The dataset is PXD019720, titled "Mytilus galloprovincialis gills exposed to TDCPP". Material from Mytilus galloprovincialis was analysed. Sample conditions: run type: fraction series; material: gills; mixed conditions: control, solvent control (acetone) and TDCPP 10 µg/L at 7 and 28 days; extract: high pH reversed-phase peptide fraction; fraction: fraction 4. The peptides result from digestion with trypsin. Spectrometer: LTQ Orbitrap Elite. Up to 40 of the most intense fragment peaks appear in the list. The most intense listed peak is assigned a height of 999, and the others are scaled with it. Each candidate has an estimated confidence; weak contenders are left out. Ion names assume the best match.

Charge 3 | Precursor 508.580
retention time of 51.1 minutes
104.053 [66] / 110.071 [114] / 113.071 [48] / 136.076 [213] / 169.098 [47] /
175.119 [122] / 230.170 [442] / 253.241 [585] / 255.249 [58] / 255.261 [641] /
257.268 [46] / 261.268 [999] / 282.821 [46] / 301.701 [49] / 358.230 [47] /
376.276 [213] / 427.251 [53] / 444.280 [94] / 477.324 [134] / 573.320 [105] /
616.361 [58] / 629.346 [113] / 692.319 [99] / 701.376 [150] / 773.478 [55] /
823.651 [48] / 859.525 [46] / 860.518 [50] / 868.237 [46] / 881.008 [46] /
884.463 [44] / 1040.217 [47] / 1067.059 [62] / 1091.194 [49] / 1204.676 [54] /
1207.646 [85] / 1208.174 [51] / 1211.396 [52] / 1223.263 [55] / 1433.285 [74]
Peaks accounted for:
175.119	y1
692.319	y6
358.230	b2
573.320	b4
701.376	b6
427.251	b3-H2O
104.053	imm. M
230.170	cleaved tag
Potential peptides:
#1 (tmt)-GASQAGMNMGNTR [fairly high]
PTMs: a TMT 6/10/11-plex tag on the N-terminus | Molecular formula: C56[13C]4H103N20[15N]O21S2 | Bond coverage: 5 of 12 | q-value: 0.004 | Protein: Transgelin (MGAL_10B074503, A0A8B6CWL2) | Residues: 177-189 | Precursor neutral mass: 1522.718 Da